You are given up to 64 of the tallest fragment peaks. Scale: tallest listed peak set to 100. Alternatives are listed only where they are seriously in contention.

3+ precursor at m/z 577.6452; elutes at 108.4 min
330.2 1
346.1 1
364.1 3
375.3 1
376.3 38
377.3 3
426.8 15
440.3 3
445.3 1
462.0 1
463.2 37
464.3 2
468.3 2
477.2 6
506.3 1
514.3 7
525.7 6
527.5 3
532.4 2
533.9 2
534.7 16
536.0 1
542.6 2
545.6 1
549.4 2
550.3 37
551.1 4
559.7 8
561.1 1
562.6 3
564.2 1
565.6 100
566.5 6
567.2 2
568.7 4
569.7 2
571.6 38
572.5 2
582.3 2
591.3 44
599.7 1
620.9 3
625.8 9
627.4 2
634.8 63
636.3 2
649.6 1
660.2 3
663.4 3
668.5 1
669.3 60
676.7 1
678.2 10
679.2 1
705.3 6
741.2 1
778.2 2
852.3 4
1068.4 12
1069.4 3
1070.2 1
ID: (tmt)-MC(cam)ALFTDLSSK(tmt) (prob. 0.99)
Modifications: a TMT 6/10/11-plex tag on the N-terminus, carbamidomethylation on C2 and a TMT 6/10/11-plex tag on K11; Formula: C70[13C]8H129N15[15N]2O22S2; Theoretical neutral mass: 1729.9149 Da; Error: -0.6 ppm; Matched intensity: 70%; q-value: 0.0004; Species: Mus musculus
Fragment matches:
  376.3 y1
  463.2 y2
  550.3 y3
  663.4 y4
  440.3 y6++
  705.3 b4
  852.3 b5
  426.8 b5++
  477.2 b6++
  1068.4 b7
  534.7 b7++
  591.3 b8++
  634.8 b9++
  678.2 b10++
  468.3 b6-H2O++
  525.7 b7-H2O++
  625.8 b9-H2O++
  669.3 b10-H2O++
  571.6 parent-H2O+++
  377.3 y1 13C
  464.3 y2 13C
  551.1 y3 13C
  1069.4 b7 13C

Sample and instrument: organism=Mus musculus. Peptides were generated by digestion with trypsin. Fragmentation | CID. Fragment m/z values are accurate only to about 0.5.